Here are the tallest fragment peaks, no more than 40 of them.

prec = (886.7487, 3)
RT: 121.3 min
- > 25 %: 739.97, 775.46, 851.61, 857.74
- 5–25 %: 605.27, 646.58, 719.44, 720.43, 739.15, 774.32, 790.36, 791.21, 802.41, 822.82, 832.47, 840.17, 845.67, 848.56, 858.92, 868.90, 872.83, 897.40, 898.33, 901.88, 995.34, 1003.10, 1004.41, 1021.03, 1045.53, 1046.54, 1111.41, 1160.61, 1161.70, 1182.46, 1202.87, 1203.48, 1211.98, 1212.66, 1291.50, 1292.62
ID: (tmt)-VYIN(deam)YYDMN(deam)AANVGWNNSTFA
Reliability: 0.35
Alternative assignments: (tmt)-VYIN(deam)YYDMNAAN(deam)VGWNNSTFA (0.10); (tmt)-VYIN(deam)YYDMNAANVGWN(deam)NSTFA (0.10); (tmt)-VYIN(deam)YYDMNAANVGWNN(deam)STFA (0.10)
Interpreted peaks (best match): y9 = 995.34 | b3 = 605.27 | b7 = 1161.70 | b8 = 1292.62 | b10^2 = 739.97 | b11^2 = 775.46 | b12^2 = 832.47 | b19^2 = 1211.98

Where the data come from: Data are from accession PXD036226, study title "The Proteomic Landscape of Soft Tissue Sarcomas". Material from Homo sapiens was analysed. Proteomic profiling of formalin-fixed paraffin-embedded tumour specimens from 321 soft tissue sarcoma patients across 11 histological subtypes, to find molecular subgroups and prognostic signatures. Samples were multiplexed with TMT 11-plex alongside a pooled reference channel and fractionated, so each run holds a mix of patients. Sample conditions: material: formalin-fixed paraffin-embedded tumour tissue; clinical group: soft tissue sarcoma; mixed: 10 sarcoma patient samples plus pooled reference; fraction: high-pH fraction 04. The proteins had been digested by trypsin. Spectra from Orbitrap Fusion Lumos, fragmentation method CID. Low-resolution MS/MS; allow 0.5 m/z on fragment masses.